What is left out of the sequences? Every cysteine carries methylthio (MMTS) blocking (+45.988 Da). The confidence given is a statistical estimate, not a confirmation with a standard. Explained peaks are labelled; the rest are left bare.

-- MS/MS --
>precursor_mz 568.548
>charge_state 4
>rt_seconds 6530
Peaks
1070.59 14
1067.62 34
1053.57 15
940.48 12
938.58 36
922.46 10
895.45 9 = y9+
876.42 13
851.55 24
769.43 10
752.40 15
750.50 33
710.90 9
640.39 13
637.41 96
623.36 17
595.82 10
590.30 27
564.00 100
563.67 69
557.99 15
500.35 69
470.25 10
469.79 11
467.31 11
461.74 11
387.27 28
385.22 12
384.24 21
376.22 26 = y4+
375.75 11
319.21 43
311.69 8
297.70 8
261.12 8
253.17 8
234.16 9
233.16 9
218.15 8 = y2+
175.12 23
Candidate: KFHQAGINVHMLTGDFVGTAK
Confidence: low
Observed mass: 2270.163 Da

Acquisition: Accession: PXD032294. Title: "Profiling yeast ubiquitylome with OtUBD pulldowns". Taxon: Saccharomyces cerevisiae. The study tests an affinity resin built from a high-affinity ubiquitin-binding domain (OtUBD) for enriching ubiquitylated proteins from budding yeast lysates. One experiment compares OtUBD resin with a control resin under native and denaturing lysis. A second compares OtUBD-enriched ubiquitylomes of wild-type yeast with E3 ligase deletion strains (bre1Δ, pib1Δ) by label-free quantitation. Experimental condition: material: whole cell lysate, affinity pulldown eluate; medium: YPD; time: mid-exponential phase. The sample was digested using trypsin. The instrument used was Q Exactive.